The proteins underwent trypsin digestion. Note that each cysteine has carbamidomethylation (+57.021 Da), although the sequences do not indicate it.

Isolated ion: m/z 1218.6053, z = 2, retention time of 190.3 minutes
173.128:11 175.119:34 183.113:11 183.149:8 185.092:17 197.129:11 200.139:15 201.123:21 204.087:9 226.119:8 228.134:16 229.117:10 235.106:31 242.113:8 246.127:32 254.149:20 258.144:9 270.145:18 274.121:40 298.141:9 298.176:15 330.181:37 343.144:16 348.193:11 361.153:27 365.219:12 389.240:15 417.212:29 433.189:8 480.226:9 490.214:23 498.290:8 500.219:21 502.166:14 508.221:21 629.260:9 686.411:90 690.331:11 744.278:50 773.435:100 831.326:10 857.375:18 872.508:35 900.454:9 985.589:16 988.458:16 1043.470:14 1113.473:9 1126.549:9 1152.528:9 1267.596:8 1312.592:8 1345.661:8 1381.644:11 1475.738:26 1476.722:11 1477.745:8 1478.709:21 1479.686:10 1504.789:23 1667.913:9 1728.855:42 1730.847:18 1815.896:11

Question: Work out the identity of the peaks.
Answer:
389.240: y3
686.411: y6
773.435: y7
872.508: y8
985.589: y9
1475.738: y13
1728.855: y16
1815.896: y17
235.106: b2
348.193: b3
508.221: b4
258.144: y2-H2O
330.181: b3-H2O
490.214: b4-H2O
690.331: b6-H2O
480.226: a4
242.113: int(SPG)
254.149: int(PGV)
298.176: int(ISP)
343.144: int(SIC-H2O)
361.153: int(SIC)
500.219: int(PGVMD)
629.260: int(PGVMDE)

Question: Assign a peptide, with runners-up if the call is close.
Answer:
1. FSICISPGVMDEDIVSPSLLEK - firm, 99%

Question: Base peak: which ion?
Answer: Peak at m/z 773.435, assigned y7: the last 7 residues (SPSLLEK), charge 1+.

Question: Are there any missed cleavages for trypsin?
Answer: Missed sites: 0.

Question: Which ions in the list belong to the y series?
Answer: y3, y6, y7, y8, y9, y13, y16 and y17.

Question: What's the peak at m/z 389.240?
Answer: Ion y3 is the peak at m/z 389.240: the last 3 residues (LEK), charge 1+.